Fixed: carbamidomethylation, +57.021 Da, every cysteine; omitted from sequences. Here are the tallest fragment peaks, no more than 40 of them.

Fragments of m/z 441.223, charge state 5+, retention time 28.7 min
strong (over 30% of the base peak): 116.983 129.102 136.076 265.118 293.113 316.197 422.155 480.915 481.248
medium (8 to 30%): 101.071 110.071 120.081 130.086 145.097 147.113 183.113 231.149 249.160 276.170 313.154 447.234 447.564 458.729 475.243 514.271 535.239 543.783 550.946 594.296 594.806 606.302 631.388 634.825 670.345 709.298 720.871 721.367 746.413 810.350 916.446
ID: YEELQVTAGRHGDDLRNTK
Match confidence: 99%
Elemental formula: C92H148N30O33 | Explained intensity: 72% | Stretches of unproven order: Y1-E2, Q5-V6, G9-D13, L15-T18
Explained peaks: 101.071 (immonium Q); 110.071 (immonium H); 129.102 (y1-H2O); 130.086 (y1-NH3); 136.076 (immonium Y); 147.113 (y1); 265.118 (a2); 293.113 (b2); 316.197 (y5²⁺); 422.155 (b3); 447.234 (y12³⁺); 447.564 (y12³⁺ 13C); 480.915 (y13³⁺); 481.248 (y13³⁺ 13C); 535.239 (b4); 631.388 (y5); 634.825 (y11²⁺); 670.345 (y12²⁺); 720.871 (y13²⁺); 721.367 (y13²⁺ 13C); 746.413 (y6); 916.446 (b8-H2O)

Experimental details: Sample species: Homo sapiens. Recorded for this sample: method: Q Exactive, LC-MS/MS. Digestion was done with trypsin. The technique used to fragment the peptides was HCD.